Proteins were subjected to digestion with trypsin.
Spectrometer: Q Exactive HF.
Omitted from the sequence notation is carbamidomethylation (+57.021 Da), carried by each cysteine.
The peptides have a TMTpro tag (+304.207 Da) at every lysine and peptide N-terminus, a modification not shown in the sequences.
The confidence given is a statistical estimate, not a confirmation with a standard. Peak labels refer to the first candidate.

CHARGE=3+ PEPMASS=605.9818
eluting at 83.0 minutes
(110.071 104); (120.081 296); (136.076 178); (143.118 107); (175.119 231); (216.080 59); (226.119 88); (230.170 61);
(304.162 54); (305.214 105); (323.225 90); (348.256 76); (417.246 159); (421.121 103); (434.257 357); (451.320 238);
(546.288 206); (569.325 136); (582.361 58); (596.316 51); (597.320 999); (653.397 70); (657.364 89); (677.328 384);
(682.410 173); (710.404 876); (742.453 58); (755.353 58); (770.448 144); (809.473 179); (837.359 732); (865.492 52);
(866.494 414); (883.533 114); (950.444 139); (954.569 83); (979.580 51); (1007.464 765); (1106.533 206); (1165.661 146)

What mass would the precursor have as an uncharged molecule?
1814.924 Da = 3 × (m/z − 1.00728).

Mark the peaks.
136.076 (imm. Y), 175.119 (y1), 304.162 (y2), 305.214 (intact tag), 417.246 (y3), 421.121 (CME internal), 434.257 (b1), 546.288 (y4), 569.325 (a2), 597.320 (b2), 677.328 (y5), 682.410 (a3), 710.404 (b3), 809.473 (b4), 837.359 (y6), 866.494 (b5), 950.444 (y7), 979.580 (b6), 1007.464 (y8), 1106.533 (y9)

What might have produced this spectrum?
EYIVGLCMEIER (99%)

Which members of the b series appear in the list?
b1, b2, b3, b4, b5 and b6.

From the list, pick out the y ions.
y1, y2, y3, y4, y5, y6, y7, y8 and y9.